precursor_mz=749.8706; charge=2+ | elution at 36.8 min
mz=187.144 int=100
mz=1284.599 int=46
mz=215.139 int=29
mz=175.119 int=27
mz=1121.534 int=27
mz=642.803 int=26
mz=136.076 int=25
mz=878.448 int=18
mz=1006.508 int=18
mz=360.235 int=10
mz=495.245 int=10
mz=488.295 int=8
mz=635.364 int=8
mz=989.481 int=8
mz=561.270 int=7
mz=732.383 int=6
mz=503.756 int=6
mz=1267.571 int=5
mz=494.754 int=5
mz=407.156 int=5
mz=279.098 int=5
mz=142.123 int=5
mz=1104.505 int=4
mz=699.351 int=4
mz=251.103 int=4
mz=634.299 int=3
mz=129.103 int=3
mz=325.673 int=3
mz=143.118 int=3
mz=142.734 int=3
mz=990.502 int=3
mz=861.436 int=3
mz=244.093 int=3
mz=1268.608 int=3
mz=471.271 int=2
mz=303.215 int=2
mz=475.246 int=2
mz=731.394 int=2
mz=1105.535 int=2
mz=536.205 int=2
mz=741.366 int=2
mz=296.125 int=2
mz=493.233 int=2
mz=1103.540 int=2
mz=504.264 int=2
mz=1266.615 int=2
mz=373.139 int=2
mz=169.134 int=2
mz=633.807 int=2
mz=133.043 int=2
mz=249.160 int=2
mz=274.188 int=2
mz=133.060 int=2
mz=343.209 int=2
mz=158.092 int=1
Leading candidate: TIYDQENFQGKR
Estimated probability: 99%
Alternative assignments: nothing close
PTMs: none; Theoretical neutral mass: 1497.7212 Da; Bonds covered: 10 of 11; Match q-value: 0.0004; Precursor neutral mass: 1497.727 Da; Specificity: one end was not made by the enzyme; Stretches of unproven order: E6-N7
Assigned peaks: a2 (187.144); y10 (1284.599); b2 (215.139); y1 (175.119); y9 (1121.534); y10++ (642.803); immonium Y (136.076); y7 (878.448); y8 (1006.508); y3 (360.235); y8-NH3++ (495.245); y4 (488.295); y5 (635.364); y8-NH3 (989.481); y9++ (561.270); y6-NH3 (732.383); y8++ (503.756); y10-NH3 (1267.571); y8-H2O++ (494.754); int YDQ (407.156); int YD (279.098); y9-NH3 (1104.505); y11++ (699.351); int YD-CO (251.103); int DQ (244.093); y4-NH3 (471.271); y2 (303.215); b4 (493.233); y3-NH3 (343.209); y1-NH3 (158.092)

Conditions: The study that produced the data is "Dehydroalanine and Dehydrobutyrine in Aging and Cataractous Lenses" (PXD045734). Origin (species): Homo sapiens. Lens regions homogenized and split into water-soluble, urea-soluble and urea-insoluble fractions; reduced, alkylated, trypsin-digested, STAGE-tip cleaned; nanoLC C18 90-min gradient, Q Exactive Plus, data-dependent HCD MS/MS. The sample: material: lens fiber cells; extract: urea-soluble fraction; lens region: inner nucleus. Digestion of the proteins employed trypsin. Acquired with HCD fragmentation.